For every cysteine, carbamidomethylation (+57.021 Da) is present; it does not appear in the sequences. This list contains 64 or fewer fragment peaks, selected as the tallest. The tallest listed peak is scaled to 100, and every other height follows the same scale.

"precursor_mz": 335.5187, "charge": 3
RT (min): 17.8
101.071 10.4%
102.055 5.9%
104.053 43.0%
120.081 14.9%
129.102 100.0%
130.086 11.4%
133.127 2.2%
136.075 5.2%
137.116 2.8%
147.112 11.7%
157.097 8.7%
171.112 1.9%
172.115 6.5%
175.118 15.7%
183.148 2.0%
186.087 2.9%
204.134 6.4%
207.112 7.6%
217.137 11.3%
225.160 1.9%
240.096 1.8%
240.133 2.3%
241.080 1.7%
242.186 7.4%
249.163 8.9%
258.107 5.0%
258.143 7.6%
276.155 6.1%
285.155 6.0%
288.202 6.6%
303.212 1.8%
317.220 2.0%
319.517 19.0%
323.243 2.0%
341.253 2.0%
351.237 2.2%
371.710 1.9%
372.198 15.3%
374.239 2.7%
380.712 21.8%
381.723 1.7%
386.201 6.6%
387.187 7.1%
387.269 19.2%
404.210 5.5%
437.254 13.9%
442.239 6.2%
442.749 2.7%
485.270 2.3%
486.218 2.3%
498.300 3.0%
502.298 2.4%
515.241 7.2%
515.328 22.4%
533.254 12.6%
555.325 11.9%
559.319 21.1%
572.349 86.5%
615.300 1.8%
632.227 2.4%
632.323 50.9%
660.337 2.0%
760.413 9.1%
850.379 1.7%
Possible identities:
* MLKVEQEK, 99%
Molecular formula: C43H77N11O14S
Calculated monoisotopic mass: 1003.5372 Da
Precursor mass error: -2.9 ppm
Intensity explained: 53%
Organism: Homo sapiens
Assigned peaks:
101.071 10.4% Imm-Q
102.055 5.9% Imm-E
104.053 43.0% Imm-M
120.081 14.9% ?
129.102 100.0% y1-H2O
130.086 11.4% y1-NH3
133.127 2.2% ?
136.075 5.2% ?
137.116 2.8% ?
147.112 11.7% y1
157.097 8.7% ?
171.112 1.9% ?
172.115 6.5% ?
175.118 15.7% ?
183.148 2.0% ?
186.087 2.9% ?
204.134 6.4% ?
207.112 7.6% ?
217.137 11.3% a2
225.160 1.9% ?
240.096 1.8% ?
240.133 2.3% ?
241.080 1.7% ?
242.186 7.4% ?
249.163 8.9% ?
258.107 5.0% ?
258.143 7.6% y2-H2O
276.155 6.1% y2
285.155 6.0% ?
288.202 6.6% ?
303.212 1.8% ?
317.220 2.0% ?
319.517 19.0% ?
323.243 2.0% ?
341.253 2.0% int. LKV
351.237 2.2% ?
371.710 1.9% y6-H2O++
372.198 15.3% y6-NH3++
374.239 2.7% ?
380.712 21.8% y6++
381.723 1.7% ?
386.201 6.6% y3-H2O
387.187 7.1% y3-NH3
387.269 19.2% ?
404.210 5.5% y3
437.254 13.9% y7++
442.239 6.2% ?
442.749 2.7% ?
485.270 2.3% int. KVEQ
486.218 2.3% int. VEQE
498.300 3.0% ?
502.298 2.4% ?
515.241 7.2% y4-H2O
515.328 22.4% ?
533.254 12.6% y4
555.325 11.9% ?
559.319 21.1% ?
572.349 86.5% ?
615.300 1.8% y5-NH3
632.227 2.4% ?
632.323 50.9% y5
660.337 2.0% ?
760.413 9.1% y6
850.379 1.7% ?

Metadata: Source species: Homo sapiens. Recorded for this sample: extract: whole proteome; method: triplex SILAC (light/medium/heavy), basic reversed-phase fractionation, Q Exactive; silac mix: light lenalidomide 1 uM, medium lenalidomide 10 uM, heavy DMSO; fraction: 16. Protein cleavage by trypsin. Fragmented by HCD.